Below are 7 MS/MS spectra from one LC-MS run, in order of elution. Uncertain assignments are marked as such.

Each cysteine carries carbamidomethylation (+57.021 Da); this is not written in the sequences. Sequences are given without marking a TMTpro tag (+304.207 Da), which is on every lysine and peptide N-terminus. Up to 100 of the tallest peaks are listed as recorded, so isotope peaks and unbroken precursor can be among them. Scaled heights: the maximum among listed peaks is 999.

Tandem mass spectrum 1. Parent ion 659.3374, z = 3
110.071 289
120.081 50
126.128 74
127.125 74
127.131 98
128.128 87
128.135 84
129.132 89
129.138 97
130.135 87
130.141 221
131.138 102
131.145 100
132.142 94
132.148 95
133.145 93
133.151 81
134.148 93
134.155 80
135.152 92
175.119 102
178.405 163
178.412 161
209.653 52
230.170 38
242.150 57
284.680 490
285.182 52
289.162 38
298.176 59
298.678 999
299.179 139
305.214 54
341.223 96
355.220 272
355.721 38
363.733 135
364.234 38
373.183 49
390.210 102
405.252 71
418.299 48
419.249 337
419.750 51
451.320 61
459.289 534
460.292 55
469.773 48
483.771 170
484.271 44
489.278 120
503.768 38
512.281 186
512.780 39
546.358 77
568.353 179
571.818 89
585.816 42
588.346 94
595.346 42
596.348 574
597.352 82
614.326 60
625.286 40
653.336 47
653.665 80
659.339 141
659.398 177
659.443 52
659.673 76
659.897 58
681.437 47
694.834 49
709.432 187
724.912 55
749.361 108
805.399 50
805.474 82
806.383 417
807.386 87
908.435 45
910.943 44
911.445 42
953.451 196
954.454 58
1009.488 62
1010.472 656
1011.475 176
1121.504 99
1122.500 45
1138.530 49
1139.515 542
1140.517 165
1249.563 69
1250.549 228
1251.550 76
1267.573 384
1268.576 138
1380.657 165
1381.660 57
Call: no confident match
Observed mass: 1974.990 Da

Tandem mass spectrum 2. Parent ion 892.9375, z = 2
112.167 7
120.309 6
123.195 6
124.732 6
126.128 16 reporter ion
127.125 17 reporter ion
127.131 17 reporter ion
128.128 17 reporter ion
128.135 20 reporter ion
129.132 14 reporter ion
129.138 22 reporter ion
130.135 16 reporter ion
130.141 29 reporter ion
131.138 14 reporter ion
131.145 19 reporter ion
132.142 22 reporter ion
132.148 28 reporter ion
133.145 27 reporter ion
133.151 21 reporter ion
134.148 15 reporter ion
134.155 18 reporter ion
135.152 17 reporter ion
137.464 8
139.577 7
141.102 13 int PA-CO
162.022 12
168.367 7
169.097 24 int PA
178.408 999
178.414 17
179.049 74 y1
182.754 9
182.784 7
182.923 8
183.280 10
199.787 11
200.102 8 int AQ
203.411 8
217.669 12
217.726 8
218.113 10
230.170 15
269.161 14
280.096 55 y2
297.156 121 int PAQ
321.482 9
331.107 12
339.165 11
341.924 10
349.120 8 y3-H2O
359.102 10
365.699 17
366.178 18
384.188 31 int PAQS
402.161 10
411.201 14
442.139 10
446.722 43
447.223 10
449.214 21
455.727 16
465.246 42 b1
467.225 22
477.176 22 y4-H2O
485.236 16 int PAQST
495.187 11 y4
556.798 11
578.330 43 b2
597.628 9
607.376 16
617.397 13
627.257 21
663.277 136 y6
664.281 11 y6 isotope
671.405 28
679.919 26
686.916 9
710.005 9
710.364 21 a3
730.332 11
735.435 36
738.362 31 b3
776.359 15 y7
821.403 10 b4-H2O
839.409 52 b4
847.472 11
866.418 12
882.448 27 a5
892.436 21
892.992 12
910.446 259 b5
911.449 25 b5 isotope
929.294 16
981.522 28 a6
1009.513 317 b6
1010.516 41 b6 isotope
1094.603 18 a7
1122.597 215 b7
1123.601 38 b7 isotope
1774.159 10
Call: CICTAVIPAQSTC, 99%
Bonds covered: 10 of 12
From protein: Noelin-2 (OLFM2, O95897)
Taxon: Homo sapiens
Observed mass: 1783.860 Da
Cleavage: one end was not made by the enzyme
Residues whose order the peaks leave open: P8-A9, Q10-S11

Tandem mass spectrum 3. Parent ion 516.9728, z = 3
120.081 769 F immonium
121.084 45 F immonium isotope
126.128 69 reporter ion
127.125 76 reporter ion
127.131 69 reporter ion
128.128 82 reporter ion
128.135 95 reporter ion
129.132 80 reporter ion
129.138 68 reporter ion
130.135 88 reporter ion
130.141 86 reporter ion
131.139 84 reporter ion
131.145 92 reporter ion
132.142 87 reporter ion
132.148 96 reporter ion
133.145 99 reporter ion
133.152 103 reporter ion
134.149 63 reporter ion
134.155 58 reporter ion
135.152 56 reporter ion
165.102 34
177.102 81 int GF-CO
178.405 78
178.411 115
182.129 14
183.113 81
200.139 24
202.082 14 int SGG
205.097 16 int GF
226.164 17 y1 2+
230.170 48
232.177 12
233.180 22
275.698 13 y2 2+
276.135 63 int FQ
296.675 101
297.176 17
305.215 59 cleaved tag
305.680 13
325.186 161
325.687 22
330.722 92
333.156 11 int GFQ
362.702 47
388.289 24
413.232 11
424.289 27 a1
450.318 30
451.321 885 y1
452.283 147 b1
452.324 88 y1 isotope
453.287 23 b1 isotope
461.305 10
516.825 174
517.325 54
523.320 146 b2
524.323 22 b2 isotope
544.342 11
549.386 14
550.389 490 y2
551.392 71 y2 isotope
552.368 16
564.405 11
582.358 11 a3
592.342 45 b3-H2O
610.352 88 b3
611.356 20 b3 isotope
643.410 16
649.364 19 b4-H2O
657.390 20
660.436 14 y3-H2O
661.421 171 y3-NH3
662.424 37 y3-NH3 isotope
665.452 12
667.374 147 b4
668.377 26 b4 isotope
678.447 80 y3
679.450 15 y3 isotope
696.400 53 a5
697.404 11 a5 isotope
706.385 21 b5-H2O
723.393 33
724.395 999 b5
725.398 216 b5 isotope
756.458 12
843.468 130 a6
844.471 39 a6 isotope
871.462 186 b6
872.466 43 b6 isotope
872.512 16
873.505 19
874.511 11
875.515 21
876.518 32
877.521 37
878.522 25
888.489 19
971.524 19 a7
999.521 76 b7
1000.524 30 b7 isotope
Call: FASGGFQVK, 99%
Bonds covered: 8 of 8
From protein: Lambda-crystallin homolog (CRYL1, Q9Y2S2)
Taxon: Homo sapiens
Observed mass: 1547.897 Da
Cleavage: one end was not made by the enzyme
Residues whose order the peaks leave open: none

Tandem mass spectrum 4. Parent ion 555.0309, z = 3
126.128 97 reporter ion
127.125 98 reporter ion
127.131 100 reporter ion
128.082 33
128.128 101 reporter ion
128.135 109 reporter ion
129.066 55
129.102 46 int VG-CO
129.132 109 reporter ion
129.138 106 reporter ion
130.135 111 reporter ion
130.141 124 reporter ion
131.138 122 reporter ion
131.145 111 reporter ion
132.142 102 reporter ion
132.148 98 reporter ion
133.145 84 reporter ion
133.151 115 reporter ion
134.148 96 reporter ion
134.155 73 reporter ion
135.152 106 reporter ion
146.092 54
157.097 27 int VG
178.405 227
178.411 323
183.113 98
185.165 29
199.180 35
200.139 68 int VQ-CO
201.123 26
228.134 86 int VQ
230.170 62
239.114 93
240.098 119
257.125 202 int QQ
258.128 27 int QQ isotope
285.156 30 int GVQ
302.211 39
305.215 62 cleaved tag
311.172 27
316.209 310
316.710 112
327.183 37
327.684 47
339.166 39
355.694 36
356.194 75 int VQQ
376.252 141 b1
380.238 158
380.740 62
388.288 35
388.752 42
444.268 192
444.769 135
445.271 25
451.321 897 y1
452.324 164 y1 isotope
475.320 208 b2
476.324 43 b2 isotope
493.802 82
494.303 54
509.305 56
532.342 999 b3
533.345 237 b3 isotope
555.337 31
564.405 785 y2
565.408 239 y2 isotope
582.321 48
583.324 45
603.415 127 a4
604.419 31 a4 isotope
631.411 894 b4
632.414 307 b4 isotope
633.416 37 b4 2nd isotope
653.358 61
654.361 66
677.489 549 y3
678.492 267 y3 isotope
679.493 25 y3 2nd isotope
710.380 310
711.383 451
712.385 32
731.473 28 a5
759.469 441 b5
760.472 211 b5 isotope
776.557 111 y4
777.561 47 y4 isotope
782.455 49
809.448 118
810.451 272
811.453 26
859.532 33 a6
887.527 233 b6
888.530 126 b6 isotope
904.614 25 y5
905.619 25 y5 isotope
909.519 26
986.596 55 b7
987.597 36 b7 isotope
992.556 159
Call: AVGVQQVLLK, 99%
Bonds covered: 9 of 9
From protein: Importin-7 (IPO7, O95373)
Taxon: Homo sapiens
Observed mass: 1662.071 Da
Cleavage: one end was not made by the enzyme
Residues whose order the peaks leave open: none

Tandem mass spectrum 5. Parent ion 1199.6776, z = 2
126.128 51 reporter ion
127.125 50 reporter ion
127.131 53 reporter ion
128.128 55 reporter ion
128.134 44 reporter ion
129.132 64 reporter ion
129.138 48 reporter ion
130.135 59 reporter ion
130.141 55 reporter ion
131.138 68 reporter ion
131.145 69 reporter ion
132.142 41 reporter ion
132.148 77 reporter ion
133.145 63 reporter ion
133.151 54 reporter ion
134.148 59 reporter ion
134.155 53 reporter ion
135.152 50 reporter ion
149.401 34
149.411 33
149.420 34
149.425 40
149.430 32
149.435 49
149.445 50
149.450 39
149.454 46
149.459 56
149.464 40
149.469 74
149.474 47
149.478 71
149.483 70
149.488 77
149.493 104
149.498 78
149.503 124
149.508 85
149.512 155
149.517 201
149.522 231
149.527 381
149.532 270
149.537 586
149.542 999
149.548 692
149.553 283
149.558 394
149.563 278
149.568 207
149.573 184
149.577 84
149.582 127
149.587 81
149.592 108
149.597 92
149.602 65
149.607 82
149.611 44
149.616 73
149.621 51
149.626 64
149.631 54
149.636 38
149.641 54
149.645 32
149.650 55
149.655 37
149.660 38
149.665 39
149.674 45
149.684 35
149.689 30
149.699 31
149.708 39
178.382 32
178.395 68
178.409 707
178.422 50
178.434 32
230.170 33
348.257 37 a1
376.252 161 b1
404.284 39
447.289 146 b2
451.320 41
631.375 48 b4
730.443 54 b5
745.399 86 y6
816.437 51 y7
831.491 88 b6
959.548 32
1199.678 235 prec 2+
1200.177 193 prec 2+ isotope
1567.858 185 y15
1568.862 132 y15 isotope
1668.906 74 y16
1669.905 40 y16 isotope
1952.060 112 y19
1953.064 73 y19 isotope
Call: AAPSVTPQAGTALLAPFPTQR, 85%
Bonds covered: 7 of 20
From protein: Host cell factor 1 (HCFC1, P51610)
Taxon: Homo sapiens
Observed mass: 2397.341 Da
Cleavage: one end was not made by the enzyme
Residues whose order the peaks leave open: P3-S4, P7-L14, P16-R21

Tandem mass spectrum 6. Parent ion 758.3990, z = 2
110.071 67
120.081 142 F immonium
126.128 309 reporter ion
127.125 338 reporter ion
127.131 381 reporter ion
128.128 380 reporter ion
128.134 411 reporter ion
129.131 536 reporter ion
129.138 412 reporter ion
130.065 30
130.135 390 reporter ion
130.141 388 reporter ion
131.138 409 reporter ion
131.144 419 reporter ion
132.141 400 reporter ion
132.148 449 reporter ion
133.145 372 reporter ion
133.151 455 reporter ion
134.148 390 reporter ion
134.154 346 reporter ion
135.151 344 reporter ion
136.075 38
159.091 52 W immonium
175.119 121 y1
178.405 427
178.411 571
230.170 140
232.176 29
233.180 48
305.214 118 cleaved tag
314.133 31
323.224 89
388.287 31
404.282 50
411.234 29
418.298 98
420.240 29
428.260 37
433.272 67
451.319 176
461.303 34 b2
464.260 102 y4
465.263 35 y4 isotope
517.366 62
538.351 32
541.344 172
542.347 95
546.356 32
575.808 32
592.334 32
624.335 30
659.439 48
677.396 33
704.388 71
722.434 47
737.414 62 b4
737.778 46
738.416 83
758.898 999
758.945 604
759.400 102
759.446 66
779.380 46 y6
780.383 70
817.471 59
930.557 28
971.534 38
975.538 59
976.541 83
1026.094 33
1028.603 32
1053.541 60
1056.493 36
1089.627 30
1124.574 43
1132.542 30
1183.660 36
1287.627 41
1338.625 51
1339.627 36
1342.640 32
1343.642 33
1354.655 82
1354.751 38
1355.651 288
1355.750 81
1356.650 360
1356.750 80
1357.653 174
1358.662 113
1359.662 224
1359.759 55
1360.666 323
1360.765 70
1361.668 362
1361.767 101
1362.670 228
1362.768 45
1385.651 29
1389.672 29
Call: GVFEWEAFAR, 65%
Observed mass: 1514.783 Da

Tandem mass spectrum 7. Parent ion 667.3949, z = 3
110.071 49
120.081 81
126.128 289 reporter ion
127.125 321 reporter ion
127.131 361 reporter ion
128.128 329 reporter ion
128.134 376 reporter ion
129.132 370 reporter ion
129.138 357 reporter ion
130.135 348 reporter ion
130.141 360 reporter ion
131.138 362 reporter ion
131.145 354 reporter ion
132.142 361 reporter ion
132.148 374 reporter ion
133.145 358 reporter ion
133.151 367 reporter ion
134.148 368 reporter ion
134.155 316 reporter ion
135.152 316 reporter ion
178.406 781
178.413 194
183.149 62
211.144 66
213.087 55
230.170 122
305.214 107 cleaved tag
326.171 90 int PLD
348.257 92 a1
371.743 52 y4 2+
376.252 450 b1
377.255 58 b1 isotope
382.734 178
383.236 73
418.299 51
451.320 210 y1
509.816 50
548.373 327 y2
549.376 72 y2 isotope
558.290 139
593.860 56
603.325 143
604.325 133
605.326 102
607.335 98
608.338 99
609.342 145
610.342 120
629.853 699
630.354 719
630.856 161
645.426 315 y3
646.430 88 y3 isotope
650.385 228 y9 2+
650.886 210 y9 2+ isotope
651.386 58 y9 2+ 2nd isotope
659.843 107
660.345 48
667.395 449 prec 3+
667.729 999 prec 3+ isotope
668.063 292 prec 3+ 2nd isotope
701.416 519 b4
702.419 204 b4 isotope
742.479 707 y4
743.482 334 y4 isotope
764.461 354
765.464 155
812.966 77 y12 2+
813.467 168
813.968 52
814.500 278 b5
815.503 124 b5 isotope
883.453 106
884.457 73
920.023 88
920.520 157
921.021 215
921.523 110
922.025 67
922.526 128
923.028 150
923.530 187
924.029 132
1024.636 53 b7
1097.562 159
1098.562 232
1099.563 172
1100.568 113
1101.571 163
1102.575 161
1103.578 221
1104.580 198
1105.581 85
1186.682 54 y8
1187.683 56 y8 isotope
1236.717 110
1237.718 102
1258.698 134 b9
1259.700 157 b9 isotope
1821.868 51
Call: APLDIPIPDPPPK with a sodium ion in place of a proton (+21.982 Da); the site is not settled, 90%
From protein: Proteasome activator complex subunit 2 (PSME2, Q9UL46)
Taxon: Homo sapiens
Observed mass: 1999.163 Da

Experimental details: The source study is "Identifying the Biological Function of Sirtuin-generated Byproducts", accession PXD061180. The biological material was derived from Homo sapiens. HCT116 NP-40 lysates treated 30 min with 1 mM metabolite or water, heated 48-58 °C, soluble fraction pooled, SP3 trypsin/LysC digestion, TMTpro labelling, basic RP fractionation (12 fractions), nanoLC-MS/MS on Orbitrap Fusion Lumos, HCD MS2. Sample conditions: strain: HCT116; material: cell lysate; extract: soluble fraction after 48-58 °C heat gradient; multiplexed treatments: water control, O-acetyl-ADP-ribose, ADP-ribose, nicotinamide, NAD, AMP (1 mM each). enzyme=trypsin. MS2 spectra: HCD, acquired on Orbitrap Fusion Lumos.